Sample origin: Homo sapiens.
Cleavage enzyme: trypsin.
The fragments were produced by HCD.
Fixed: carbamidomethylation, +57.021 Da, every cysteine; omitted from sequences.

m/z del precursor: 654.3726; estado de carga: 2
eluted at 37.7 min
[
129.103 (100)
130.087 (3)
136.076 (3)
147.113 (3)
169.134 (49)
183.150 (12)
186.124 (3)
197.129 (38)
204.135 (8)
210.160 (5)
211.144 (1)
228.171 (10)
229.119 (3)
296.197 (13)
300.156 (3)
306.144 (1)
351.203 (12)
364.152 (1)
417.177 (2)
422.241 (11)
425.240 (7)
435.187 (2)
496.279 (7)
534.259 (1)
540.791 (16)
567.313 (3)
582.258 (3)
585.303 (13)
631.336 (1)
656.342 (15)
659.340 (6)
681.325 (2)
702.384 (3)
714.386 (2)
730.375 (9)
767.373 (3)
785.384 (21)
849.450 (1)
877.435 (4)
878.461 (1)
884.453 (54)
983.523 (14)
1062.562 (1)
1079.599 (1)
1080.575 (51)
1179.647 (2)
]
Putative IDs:
1. KVPVVQ[Deamidated]AYAFGK | near certain, 99%
Mods: deamidation on Q6; Formula: C63H98N14O16; Error: +1.6 ppm; Explained intensity: 90%; Protein's organism: Homo sapiens; Measured neutral mass: 1306.731 Da; Order not fixed by the main ion series: none
Ion assignments:
147.11: y1
204.14: y2
351.20: y3
422.24: y4
585.30: y5
656.34: y6
785.38: y7
884.45: y8
983.52: y9
1080.58: y10
540.79: y10²⁺
1179.65: y11
228.17: b2
129.10: y1-H2O
130.09: y1-NH3
186.12: y2-H2O
210.16: b2-H2O
211.14: b2-NH3
169.13: internal-VP-CO
197.13: internal-VP
229.12: internal-VQ[Deamidated]
296.20: internal-VPV
300.16: internal-VQ[Deamidated]A
306.14: internal-AYA
364.15: internal-Q[Deamidated]AY
425.24: internal-PVVQ[Deamidated]
435.19: internal-Q[Deamidated]AYA
496.28: internal-PVVQ[Deamidated]A
659.34: internal-PVVQ[Deamidated]AY
136.08: immonium Y